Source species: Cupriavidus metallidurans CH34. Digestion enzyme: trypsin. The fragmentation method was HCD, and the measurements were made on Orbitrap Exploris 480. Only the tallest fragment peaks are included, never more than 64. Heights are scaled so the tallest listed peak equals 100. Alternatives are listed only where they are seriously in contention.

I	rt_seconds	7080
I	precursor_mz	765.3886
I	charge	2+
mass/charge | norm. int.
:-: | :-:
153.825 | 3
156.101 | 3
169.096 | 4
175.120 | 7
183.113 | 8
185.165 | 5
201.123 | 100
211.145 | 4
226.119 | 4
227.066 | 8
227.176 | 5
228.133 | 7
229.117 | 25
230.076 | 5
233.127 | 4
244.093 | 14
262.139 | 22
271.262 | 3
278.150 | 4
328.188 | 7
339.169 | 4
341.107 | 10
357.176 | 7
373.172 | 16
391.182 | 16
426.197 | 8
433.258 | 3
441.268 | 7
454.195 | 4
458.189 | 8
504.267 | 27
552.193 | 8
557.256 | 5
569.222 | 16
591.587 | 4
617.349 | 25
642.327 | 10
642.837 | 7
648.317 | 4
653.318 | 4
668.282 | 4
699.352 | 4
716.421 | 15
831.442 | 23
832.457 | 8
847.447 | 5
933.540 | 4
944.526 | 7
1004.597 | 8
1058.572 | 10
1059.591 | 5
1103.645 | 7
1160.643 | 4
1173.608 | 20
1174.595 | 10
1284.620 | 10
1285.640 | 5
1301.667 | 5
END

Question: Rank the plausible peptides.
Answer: DIQDNLDVLLEDK
Reliability: 99%

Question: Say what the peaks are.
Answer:
y2: 262.139
y3: 391.182
y4: 504.267
y5: 617.349
y6: 716.421
y7: 831.442
y8: 944.526
y9: 1058.572
y10: 1173.608
y11: 1301.667
b2: 229.117
b3: 357.176
y3-H2O: 373.172
y11-NH3: 1284.620
y11-H2O 2+: 642.327
y12-NH3 2+: 699.352
b3-H2O: 339.169
b4-H2O: 454.195
b5-NH3: 569.222
a2: 201.123
internal LL: 227.176
internal NL: 228.133
internal DN: 230.076
internal QD: 244.093
internal LDV: 328.188
internal LDVL: 441.268
internal DNLD: 458.189

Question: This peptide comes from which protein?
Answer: Shikimate dehydrogenase (NADP(+)) (aroE, Q1LIV0), residues 125 to 137.